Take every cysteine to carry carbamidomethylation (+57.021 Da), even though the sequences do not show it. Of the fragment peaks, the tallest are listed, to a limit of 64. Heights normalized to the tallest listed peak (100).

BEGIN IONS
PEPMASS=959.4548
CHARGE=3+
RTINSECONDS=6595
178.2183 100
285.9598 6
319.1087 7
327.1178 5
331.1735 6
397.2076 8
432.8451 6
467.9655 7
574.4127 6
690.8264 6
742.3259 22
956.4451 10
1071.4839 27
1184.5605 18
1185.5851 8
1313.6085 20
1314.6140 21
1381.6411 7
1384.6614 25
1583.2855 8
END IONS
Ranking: {"ACSLAK(gg)TAFDEAIAELDTLSEESYK": "good"}
Modified residues: a diglycine remnant of ubiquitin on K6
Chemical formula: C123H194N30O47S
Calculated monoisotopic mass: 2875.3433 Da
Cleavages seen: 8 of 24
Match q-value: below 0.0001
Order taken from the database: A1-S3, L4-I13, T18-L19, S20-E22, S23-K25
Peak labels:
319.1087,b3+
397.2076,y3+
742.3259,y6+
956.4451,y8+
1071.4839,y9+
1184.5605,y10+
1313.6085,y11+
1314.6140,y23-NH3++
1384.6614,y12+

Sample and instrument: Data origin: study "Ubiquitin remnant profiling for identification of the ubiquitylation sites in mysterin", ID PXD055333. Taxon: Homo sapiens. Sample details: strain: HEK293T; material: cells; genotype: mysterin ATPase mutant (K2426A/K2775A) overexpression; extract: K-ε-GG ubiquitin remnant peptide enrichment. Proteins were digested with trypsin. Tandem mass spectra were obtained on Orbitrap Fusion Lumos by means of HCD fragmentation.